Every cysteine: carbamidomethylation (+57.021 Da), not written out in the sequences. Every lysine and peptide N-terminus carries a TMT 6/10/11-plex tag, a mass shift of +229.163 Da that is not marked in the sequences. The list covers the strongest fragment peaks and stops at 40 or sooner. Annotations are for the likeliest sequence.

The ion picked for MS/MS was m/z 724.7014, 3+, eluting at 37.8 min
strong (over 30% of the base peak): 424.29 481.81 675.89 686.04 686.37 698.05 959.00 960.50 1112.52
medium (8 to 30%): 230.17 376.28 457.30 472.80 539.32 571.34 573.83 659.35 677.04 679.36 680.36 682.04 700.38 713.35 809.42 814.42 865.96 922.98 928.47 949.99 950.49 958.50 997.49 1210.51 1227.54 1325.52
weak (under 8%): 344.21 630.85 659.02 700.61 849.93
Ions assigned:
230.17 → tag ion
344.21 → b1
376.28 → y1
424.29 → y3²⁺
457.30 → b2
472.80 → y4-H2O²⁺
481.81 → y4²⁺
539.32 → y5²⁺
571.34 → b3
573.83 → y6-H3PO4²⁺
630.85 → y7-H3PO4²⁺
700.38 → b4
809.42 → y10-H3PO4²⁺
814.42 → b5
849.93 → b11-H3PO4²⁺
865.96 → y11-H3PO4²⁺
928.47 → b6
997.49 → b7-H3PO4
1112.52 → b8-H3PO4
1227.54 → b9-H3PO4
1325.52 → b9
Call: NLNENNS[Phospho]DDNKK, probability 99%
PTMs: phosphorylation on S7; Molecular formula: C78[13C]12H150N22[15N]3O34P; Explained intensity: 47%; Bonds covered: 10 of 11; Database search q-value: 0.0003; Organism: Plasmodium falciparum

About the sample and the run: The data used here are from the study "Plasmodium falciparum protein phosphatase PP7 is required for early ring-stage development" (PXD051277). The sample was obtained from Plasmodium falciparum 3D7. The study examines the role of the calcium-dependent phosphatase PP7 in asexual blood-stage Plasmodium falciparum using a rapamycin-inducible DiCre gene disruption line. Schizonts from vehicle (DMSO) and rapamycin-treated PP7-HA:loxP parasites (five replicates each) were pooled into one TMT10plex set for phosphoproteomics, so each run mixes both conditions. The sample: strain: 3D7 DiCre PP7-HA:loxP; material: schizonts (saponin-lysed parasite pellet); medium: RPMI 1640 with Albumax II in human erythrocytes; extract: SMOAC phosphopeptide enrichment, basic reversed-phase fractionation; tmt channels: vehicle (DMSO) vs rapamycin-induced PP7 disruption, 5 each; fraction: fraction 4. The protease used was trypsin. Instrument: Orbitrap Eclipse; fragmentation: CID.